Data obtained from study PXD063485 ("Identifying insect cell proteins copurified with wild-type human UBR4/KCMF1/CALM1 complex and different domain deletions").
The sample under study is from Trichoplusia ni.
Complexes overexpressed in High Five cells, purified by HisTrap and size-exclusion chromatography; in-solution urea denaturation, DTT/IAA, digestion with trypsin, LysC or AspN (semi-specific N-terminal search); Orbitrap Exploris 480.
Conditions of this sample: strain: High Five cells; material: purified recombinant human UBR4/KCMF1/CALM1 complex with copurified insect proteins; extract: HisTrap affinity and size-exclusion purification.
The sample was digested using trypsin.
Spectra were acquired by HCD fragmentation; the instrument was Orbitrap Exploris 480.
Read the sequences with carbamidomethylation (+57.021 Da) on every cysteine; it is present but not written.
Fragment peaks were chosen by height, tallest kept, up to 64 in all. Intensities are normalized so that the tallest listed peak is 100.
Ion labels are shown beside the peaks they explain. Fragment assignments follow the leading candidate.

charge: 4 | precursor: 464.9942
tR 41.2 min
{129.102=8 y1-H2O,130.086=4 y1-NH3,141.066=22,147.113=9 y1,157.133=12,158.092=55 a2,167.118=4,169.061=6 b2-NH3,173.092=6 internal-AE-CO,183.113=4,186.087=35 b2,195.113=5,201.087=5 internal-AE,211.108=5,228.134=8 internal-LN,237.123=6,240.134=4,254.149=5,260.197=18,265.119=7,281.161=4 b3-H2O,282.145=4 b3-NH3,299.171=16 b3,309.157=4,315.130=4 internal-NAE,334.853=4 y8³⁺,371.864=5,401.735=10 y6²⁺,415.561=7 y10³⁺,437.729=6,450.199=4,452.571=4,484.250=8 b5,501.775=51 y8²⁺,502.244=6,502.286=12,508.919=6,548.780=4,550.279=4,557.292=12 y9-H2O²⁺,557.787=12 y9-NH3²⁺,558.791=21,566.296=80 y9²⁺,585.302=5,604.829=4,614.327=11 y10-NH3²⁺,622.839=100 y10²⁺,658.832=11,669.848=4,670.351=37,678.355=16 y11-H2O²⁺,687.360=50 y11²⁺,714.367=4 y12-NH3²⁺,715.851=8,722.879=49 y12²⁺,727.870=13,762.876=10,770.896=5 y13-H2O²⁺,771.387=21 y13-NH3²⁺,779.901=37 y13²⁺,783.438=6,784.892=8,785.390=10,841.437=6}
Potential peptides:
1) NALNAELEAERQSRQK, probability 0.99
Mods: none; Elemental formula: C75H129N27O28; Theoretical neutral mass: 1855.9500 Da; Mass error: -1.3 ppm; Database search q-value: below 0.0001; Protein match: Unconventional myosin-Va isoform X1 (LOC113499869, A0A7E5W6V9); Location: 1059-1074